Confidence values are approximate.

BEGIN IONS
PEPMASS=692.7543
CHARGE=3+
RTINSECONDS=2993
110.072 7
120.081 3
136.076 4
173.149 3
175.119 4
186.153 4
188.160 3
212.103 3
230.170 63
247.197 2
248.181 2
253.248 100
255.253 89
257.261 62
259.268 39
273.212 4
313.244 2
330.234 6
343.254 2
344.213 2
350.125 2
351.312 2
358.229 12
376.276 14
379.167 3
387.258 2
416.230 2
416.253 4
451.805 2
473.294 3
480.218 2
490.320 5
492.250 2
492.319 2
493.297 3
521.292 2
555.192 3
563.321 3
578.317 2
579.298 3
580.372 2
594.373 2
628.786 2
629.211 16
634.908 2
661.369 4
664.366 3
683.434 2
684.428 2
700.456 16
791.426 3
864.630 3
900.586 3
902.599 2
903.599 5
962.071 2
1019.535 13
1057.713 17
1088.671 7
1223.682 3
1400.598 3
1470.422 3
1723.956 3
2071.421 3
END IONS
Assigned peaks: 376.276 y1 +K(tmt) | 490.320 y2 +N | 700.456 y4 +PL | 1057.713 y5 +K(tmt) | 358.229 b1 +(tmt)-Q | 521.292 b2 +Y | 578.317 b3 +G | 791.426 b5 +NV | 1019.535 b7 +LD | 473.294 y2-NH3 | 683.434 y4-NH3 | 634.908 y7-NH3++ | 330.234 a1 | 493.297 a2 | 136.076 imm(Y) | 230.170 tag ion
Top hit: (tmt)-QYGNVLDK(tmt)PLNK(tmt), probability 99%
Molecular formula: C86[13C]12H161N20[15N]3O25 | Error: +3.0 ppm | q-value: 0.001 | Observed mass: 2075.241 Da | Order taken from the database: N4-V5, L6-D7, P9-L10

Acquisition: The sample under study is from Lathyrus oleraceus subsp. oleraceus. The sample: material: seed protein isolate. Digested with trypsin. Tandem mass spectra were obtained on Q Exactive.